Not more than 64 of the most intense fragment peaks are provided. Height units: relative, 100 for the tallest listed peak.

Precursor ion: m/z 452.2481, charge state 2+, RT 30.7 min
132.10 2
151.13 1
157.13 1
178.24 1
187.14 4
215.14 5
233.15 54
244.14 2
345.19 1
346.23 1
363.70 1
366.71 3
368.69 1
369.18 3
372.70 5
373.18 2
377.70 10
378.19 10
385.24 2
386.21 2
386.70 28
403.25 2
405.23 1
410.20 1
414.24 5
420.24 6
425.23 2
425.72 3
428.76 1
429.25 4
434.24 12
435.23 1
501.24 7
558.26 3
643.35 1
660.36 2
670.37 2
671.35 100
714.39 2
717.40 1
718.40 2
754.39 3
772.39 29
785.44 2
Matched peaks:
132.10 y1 +L
233.15 y2 +T
346.23 y3 +I
403.25 y4 +G
660.36 y6 +EQ
244.14 b2 +SR
373.18 b3 +E
501.24 b4 +Q
558.26 b5 +G
671.35 b6 +I
772.39 b7 +T
386.70 b7^2+
215.14 y2-H2O
385.24 y4-H2O
754.39 b7-H2O
377.70 b7-H2O^2+
378.19 b7-NH3^2+
345.19 a3
643.35 a6
Top hit: SREQGITL
Probability: 0.99
PTMs: none; Chemical formula: C37H66N12O14; Theoretical neutral mass: 902.4821 Da; Error: -0.6 ppm; Intensity explained: 79%; Precursor neutral mass: 902.482 Da; Order not shown by the fragments: S1-R2

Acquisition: This one is from Homo sapiens. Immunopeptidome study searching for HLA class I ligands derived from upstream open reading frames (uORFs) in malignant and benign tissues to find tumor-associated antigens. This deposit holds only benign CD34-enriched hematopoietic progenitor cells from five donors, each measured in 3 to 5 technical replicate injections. Sample conditions: material: CD34-enriched hematopoietic progenitor cells from mobilized blood; clinical group: benign (no hematological malignancy); extract: HLA class I peptides (W6/32 immunoaffinity); method: nano-LC-MS/MS, Orbitrap Fusion Lumos, CID, positive. The peptides went into the measurement without being digested by a protease. Fragmentation type: CID.